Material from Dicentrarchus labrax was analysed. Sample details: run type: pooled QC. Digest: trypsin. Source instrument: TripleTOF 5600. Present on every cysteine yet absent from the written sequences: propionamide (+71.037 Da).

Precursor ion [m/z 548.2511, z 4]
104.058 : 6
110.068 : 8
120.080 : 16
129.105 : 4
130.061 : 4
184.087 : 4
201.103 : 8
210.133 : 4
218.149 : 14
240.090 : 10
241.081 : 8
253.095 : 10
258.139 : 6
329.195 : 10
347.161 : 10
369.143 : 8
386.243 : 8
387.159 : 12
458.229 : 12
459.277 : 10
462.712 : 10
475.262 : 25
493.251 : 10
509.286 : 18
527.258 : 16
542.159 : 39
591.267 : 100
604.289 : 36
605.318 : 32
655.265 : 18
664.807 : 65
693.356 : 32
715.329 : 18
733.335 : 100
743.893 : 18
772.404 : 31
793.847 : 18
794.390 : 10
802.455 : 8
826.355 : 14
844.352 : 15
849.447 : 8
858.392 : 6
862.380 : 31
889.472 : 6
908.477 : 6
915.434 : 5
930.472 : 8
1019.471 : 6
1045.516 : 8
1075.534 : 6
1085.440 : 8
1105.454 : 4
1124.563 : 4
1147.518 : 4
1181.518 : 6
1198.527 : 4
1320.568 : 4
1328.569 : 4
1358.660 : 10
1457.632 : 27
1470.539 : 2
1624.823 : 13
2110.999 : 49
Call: HDCDLLREQFEEEQEAK - 0.99
Modified residues: only the fixed ones
Molecular formula: C91H140N26O35S
Calculated monoisotopic mass: 2188.9695 Da
Share of listed intensity explained: 51%
Cleavages seen: 8 of 16
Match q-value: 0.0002
Fragment annotation:
218.149 → y2 +AK
604.289 → y5 +EQE
733.335 → y6 +E
862.380 → y7 +E
253.095 → b2 +HD
542.159 → b4 +CD
462.712 → b7++ +LLR
1181.518 → b9 +EQ
591.267 → b9++
664.807 → b10++ +F
1457.632 → b11 +E
793.847 → b12++ +E
458.229 → y4-NH3
715.329 → y6-H2O
844.352 → y7-H2O
110.068 → imm. H
120.080 → imm. F